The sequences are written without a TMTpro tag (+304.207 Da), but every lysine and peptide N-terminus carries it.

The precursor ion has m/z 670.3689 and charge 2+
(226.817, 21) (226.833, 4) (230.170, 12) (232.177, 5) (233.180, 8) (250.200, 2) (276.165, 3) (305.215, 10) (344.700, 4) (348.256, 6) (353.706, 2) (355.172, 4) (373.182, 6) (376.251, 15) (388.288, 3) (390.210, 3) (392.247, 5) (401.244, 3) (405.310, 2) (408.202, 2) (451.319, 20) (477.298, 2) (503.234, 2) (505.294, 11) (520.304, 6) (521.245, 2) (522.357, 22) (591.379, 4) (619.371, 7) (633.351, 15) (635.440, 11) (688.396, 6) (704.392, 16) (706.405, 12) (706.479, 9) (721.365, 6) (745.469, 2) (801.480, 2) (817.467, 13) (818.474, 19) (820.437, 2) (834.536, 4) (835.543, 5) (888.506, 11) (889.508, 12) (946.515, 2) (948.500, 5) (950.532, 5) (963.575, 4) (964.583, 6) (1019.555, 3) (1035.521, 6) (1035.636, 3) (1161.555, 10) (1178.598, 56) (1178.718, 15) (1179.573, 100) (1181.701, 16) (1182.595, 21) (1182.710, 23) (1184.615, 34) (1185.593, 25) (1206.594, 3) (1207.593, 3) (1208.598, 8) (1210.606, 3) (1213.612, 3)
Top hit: SQVSIMNTR [0.45]; else SQVSLMNTR [0.45]
Leucine and isoleucine cannot be told apart here.
Peaks accounted for, taking the likeliest candidate: 276.165 -> y(2), 305.215 -> intact tag, 373.182 -> y(3)-NH3, 390.210 -> y(3), 392.247 -> b(1), 503.234 -> y(4)-H2O, 520.304 -> b(2), 521.245 -> y(4), 591.379 -> a(3), 619.371 -> b(3), 688.396 -> b(4)-H2O, 706.405 -> b(4), 721.365 -> y(6), 801.480 -> b(5)-H2O, 820.437 -> y(7), 948.500 -> y(8), 950.532 -> b(6)

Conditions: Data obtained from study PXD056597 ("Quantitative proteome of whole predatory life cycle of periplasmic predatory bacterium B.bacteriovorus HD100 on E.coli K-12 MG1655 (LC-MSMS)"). The sample under study is from Bdellovibrio bacteriovorus HD100. Sample details: strain: HD100 and K-12 MG1655; material: cell pellet; genotype: wild type; medium: Ca/HEPES buffer. Cleaved with trypsin. The measurements were made on Orbitrap Fusion Lumos.